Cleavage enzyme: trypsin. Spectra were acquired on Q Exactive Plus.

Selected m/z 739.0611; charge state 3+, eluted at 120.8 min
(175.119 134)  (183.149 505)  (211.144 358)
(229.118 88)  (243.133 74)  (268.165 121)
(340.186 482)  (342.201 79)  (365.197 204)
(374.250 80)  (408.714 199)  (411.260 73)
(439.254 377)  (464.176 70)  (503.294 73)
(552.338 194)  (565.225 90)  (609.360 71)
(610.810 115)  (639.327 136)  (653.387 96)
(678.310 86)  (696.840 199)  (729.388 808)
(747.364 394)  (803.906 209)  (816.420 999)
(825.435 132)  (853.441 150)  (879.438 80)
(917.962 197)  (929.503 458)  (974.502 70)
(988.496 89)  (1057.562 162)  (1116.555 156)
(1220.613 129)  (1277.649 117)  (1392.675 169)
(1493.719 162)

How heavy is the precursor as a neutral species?
It is 2214.161 Da, since (m/z − 1.00728) × 3 gives that value.

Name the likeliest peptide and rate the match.
GLPLEVITN(deam)GYQISPEEAKR
Confidence: 0.99
Next best: none found

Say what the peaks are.
175.119 -> y1, 183.149 -> internal LP-28, 211.144 -> internal LP, 229.118 -> internal EV, 243.133 -> internal LE, 268.165 -> b3, 340.186 -> internal PLE, 342.201 -> internal LEV, 365.197 -> y6^2, 374.250 -> y3, 408.714 -> y7^2, 439.254 -> internal PLEV, 464.176 -> internal N(deam)GYQ, 503.294 -> y4, 552.338 -> internal PLEVI, 609.360 -> b6, 610.810 -> y10^2, 639.327 -> y11^2, 653.387 -> internal PLEVIT, 696.840 -> y12^2, 729.388 -> y6, 747.364 -> y13^2, 803.906 -> y14^2, 816.420 -> y7, 853.441 -> y15^2, 917.962 -> y16^2, 929.503 -> y8, 974.502 -> y17^2, 1057.562 -> y9, 1277.649 -> y11, 1392.675 -> y12, 1493.719 -> y13

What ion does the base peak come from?
Ion: y7. m/z: 816.420. Corresponds to the last 7 residues (SPEEAKR), charge 1+.

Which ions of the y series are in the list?
y1, y3, y4, y6, y7, y8, y9, y10, y11, y12, y13, y14, y15, y16 and y17.